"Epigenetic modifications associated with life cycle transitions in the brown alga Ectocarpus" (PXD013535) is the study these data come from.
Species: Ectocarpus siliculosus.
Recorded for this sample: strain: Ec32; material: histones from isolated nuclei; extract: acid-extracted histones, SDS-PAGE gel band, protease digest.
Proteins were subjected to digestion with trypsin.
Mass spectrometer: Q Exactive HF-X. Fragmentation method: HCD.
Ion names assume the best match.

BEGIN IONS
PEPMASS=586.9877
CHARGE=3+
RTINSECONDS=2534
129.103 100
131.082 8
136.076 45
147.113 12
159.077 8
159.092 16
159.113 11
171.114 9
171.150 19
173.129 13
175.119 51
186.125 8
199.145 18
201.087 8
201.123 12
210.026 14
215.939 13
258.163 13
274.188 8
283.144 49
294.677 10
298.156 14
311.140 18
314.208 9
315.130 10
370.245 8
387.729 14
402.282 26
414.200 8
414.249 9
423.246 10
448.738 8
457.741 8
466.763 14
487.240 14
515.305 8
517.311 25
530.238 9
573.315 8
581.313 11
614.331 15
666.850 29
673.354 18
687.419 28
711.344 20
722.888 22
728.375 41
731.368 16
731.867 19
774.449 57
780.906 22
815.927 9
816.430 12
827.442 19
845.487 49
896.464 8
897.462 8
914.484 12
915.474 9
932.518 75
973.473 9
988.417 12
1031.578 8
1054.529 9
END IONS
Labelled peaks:
- 175.119: y1 +R
- 274.188: y2 +V
- 402.282: y3 +K
- 517.311: y4 +D
- 294.677: y5^2 +A
- 687.419: y6 +V
- 774.449: y7 +S
- 387.729: y7^2
- 845.487: y8 +A
- 423.246: y8^2
- 932.518: y9 +S
- 466.763: y9^2
- 1031.578: y10 +V
- 573.315: y11^2 +N
- 673.354: y13^2 +AE
- 722.888: y14^2 +V
- 815.927: y15^2 +W
- 414.249: b3 +KWV
- 614.331: b5 +AE
- 728.375: b6 +N
- 827.442: b7 +V
- 914.484: b8 +S
- 457.741: b8^2
- 298.156: b2-NH3
- 711.344: b6-NH3
- 896.464: b8-H2O
- 448.738: b8-H2O^2
- 1054.529: b10-H2O
- 581.313: parent-NH3^3
- 131.082: internal SA-CO
- 159.077: internal SA
- 171.114: internal VA
- 201.087: internal AE
- 315.130: internal AEN
- 414.200: internal VAEN
- 159.092: W immonium
- 816.430: y15^2 iso1
- 897.462: b8-H2O iso1
Proposed peptide: KWVAENVSASVADKVR
ID confidence: 0.99
Modifications: none
Molecular formula: C77H127N23O24
Share of listed intensity explained: 58%
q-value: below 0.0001
Organism: Ectocarpus siliculosus
Neutral mass: 1757.941 Da
Residues whose order the peaks leave open: A4-E5